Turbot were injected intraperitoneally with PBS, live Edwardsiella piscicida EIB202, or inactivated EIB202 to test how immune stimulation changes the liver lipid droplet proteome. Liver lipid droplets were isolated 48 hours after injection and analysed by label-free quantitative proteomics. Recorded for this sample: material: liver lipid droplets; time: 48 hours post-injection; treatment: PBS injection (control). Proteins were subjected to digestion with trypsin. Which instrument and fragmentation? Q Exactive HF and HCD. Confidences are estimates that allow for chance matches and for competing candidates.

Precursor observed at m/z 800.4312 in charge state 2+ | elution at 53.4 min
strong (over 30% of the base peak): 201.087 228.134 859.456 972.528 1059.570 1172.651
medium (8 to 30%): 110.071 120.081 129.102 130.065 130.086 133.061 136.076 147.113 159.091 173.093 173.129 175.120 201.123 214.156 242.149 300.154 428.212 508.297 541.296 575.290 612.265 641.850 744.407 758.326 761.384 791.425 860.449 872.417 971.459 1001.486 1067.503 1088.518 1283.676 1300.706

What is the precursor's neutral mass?
1598.848 Da, obtained as 2 × (m/z − 1.00728).

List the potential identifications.
AEVQISIDANEAIVK, 0.99

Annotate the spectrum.
y(10) 1059.570
y(11) 1172.651
b(2) 201.087
internal VQ 228.134
y(8) 859.456
y(9) 972.528
b(4) 428.212
y(1)-18 129.102
b(3) 300.154
internal QI 242.149
a(2) 173.093
internal IS 201.123
y(1) 147.113
b(5) 541.296
y(12)-18^2 641.850
y(12)-17 1283.676
internal QI-28 214.156
prec-18^2 791.425
y(1)-17 130.086
internal IS-28 173.129
y(12) 1300.706

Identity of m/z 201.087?
For m/z 201.087, the assignment is b(2): the first 2 residues (AE), charge 1+.